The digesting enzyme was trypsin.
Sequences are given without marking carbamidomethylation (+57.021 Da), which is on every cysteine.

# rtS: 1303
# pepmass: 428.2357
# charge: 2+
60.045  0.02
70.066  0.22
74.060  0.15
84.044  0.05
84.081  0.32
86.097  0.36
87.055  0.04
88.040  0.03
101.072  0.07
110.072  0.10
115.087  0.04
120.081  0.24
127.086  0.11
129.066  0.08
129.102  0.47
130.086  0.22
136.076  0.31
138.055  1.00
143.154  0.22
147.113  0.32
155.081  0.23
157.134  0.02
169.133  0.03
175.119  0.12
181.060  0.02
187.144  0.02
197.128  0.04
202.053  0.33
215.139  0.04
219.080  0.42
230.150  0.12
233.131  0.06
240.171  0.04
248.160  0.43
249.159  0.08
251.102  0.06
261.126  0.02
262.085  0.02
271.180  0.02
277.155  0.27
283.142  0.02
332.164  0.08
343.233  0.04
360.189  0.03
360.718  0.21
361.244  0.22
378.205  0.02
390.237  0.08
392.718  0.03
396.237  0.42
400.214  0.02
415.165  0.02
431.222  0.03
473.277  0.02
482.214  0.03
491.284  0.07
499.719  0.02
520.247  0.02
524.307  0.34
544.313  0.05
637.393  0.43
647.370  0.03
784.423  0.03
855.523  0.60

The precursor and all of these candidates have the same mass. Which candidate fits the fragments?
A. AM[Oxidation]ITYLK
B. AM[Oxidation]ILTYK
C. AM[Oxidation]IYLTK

Chosen: C (AM[Oxidation]IYLTK).

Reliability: 99%
Ion assignments: y(1) +K = 147.113, y(2) +T = 248.160, y(3) +L = 361.244, y(4) +Y = 524.307, y(5) +I = 637.393, y(6) +M[Oxidation] = 784.423, y(6)^2 = 392.718, b(2) +AM[Oxidation] = 219.080, b(3) +I = 332.164, y(1)-H2O = 129.102, y(1)-NH3 = 130.086, y(2)-H2O = 230.150, y(3)-H2O = 343.233, y(6)-CH4SO^2 = 360.718, b(2)-CH4SO = 155.081, b(5)-CH4SO = 544.313, prec-CH4SO^2 = 396.237, internal YLT-H2O = 360.189, internal YLT = 378.205, internal IYL = 390.237, internal IYLT = 491.284, Imm-T = 74.060, Imm-K-NH3 = 84.081, Imm-L/I = 86.097, Imm-Y = 136.076